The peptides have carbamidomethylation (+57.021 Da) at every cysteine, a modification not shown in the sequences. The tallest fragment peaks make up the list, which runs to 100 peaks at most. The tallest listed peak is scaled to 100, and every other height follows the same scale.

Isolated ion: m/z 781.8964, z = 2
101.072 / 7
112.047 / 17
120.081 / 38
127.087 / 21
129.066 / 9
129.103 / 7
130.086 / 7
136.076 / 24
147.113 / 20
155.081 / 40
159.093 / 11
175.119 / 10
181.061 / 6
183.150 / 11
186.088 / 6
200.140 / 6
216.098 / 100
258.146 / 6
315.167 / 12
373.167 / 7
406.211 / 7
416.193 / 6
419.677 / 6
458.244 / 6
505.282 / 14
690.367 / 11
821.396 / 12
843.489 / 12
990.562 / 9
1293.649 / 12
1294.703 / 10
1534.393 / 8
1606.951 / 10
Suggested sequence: TNVAGWLMGQVMQK, 99%
Modified residues: none | Molecular formula: C68H111N19O19S2 | Share of listed intensity explained: 47%
Interpreted peaks:
101.072 imm(Q)
129.066 internal AG
129.103 y1-H2O
130.086 y1-NH3
147.113 y1
159.093 imm(W)
186.088 internal GQ
216.098 b2
258.146 y2-NH3
315.167 b3
406.211 y3
505.282 y4
690.367 y6
821.396 y7

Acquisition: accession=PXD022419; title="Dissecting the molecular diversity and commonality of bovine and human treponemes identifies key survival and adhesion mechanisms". Recorded for this sample: organism: Treponema pedis; material: cell pellet. The proteins had been digested by trypsin. Run on Q Exactive.